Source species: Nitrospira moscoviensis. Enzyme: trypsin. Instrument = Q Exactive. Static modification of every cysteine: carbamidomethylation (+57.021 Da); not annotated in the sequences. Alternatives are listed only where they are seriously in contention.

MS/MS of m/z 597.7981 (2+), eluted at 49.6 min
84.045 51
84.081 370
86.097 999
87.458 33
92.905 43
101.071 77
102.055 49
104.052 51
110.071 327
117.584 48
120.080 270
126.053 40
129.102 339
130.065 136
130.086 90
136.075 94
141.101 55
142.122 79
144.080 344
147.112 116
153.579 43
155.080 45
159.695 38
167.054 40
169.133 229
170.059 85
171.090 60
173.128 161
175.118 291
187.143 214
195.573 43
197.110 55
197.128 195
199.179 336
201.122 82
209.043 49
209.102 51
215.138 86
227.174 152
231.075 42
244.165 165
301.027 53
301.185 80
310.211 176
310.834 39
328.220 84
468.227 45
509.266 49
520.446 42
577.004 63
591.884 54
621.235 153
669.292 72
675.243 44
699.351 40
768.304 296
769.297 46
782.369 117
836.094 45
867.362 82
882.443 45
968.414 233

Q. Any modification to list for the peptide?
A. No, nothing to report.

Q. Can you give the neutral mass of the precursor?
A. Mass (neutral) 1193.582 Da, computed as (m/z − 1.00728) × 2.

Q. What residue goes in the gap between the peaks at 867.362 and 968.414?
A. The spacing of 101.052 matches threonine (T), whose residue mass is 101.048.

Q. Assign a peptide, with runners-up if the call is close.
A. {"IITVFGCGGDR": "99%"}

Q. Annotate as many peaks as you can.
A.
  86.097 L/I immonium
  199.179 a2
  768.304 y7
  175.118 y1
  120.080 F immonium
  968.414 y9
  310.211 b3-H2O
  621.235 y6
  227.174 b2
  328.220 b3
  867.362 y8

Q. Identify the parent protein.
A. UDP-N-acetylmuramoyl-L-alanyl-D-glutamate--2,6-diaminopimelate ligase (murE, A0A0K2G7X0), residues 376 to 386.